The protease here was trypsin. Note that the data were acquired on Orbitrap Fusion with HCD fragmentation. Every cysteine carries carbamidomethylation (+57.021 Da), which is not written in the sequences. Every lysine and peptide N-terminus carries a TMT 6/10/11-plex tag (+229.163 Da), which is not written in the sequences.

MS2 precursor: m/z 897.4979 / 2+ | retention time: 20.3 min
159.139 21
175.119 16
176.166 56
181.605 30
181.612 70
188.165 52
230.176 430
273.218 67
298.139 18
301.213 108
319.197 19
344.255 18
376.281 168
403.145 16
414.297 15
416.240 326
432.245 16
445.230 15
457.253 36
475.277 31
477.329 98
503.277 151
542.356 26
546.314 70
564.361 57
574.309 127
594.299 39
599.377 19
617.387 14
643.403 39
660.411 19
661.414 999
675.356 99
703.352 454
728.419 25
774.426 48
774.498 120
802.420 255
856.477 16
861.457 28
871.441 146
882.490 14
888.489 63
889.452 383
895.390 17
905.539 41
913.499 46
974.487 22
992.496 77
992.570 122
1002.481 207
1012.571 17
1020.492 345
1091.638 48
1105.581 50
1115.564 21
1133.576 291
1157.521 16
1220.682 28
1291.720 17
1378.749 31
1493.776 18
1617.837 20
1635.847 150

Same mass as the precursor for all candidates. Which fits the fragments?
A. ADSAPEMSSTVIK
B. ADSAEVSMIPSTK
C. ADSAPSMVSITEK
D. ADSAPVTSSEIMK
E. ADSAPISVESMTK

B = ADSAEVSMIPSTK. The counts of b and y ions that match are 8 for A, 21 for B, 9 for C, 8 for D and 9 for E.

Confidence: 0.99
Peaks accounted for:
376.281	y1
477.329	y2
564.361	y3
661.414	y4
774.498	y5
905.539	y6
992.570	y7
1091.638	y8
546.314	y8 2+
1220.682	y9
1291.720	y10
1378.749	y11
1493.776	y12
301.213	b1
416.240	b2
503.277	b3
574.309	b4
703.352	b5
802.420	b6
889.452	b7
1020.492	b8
1133.576	b9
643.403	y4-H2O
871.441	b7-H2O
1002.481	b8-H2O
1115.564	b9-H2O
273.218	a1
475.277	a3
675.356	a5
774.426	a6
861.457	a7
992.496	a8
1105.581	a9
888.489	precursor-H2O 2+